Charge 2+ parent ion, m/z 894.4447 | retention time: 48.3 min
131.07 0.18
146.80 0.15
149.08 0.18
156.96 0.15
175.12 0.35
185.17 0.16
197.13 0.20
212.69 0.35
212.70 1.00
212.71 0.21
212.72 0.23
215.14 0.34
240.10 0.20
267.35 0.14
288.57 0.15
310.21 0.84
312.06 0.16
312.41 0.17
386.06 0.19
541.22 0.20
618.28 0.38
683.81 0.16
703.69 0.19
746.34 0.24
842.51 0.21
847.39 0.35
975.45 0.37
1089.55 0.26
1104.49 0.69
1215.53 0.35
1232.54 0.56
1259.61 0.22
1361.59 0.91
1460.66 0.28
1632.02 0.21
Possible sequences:
1) LTLVEQEQTQAEQDR [confident]
Modified residues: none
Elemental formula: C73H122N22O30
Calculated monoisotopic mass: 1786.8697 Da
Error: +2.9 ppm
Cleavages seen: 10 of 14
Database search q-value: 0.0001
Protein: Kinesin-like protein KIF20B (Kif20b, Q80WE4)
Location: 1332-1346
Neutral mass: 1786.875 Da
Residues whose order the peaks leave open: L1-T2, A11-D14
Ions assigned: 175.12 is y1, 197.13 is b2-H2O, 215.14 is b2, 310.21 is b3-H2O, 618.28 is y5, 746.34 is y6, 847.39 is y7, 975.45 is y8, 1104.49 is y9, 1215.53 is y10-NH3, 1232.54 is y10, 1361.59 is y11, 1460.66 is y12

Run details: Species sampled: Mus musculus. Cells lysed in BioID buffer; biotinylated proteins captured on streptavidin Dynabeads, washed, on-bead trypsin digestion overnight; peptides in 3% acetonitrile/0.1% formic acid analysed by LC-MS/MS on a Q Exactive HF. Recorded for this sample: strain: AML12; material: hepatocyte cell line cells; genotype: doxycycline-inducible Uhrf2-BioID; treatment: doxycycline + MG-132; dose: doxycycline 10 ug/ml, MG-132 5 uM; medium: DMEM, 10% FBS, 1% penicillin/streptomycin, 50 uM biotin; extract: streptavidin pull-down of biotinylated proteins. Proteins were cut into peptides with trypsin. Instrument for these spectra: Q Exactive HF.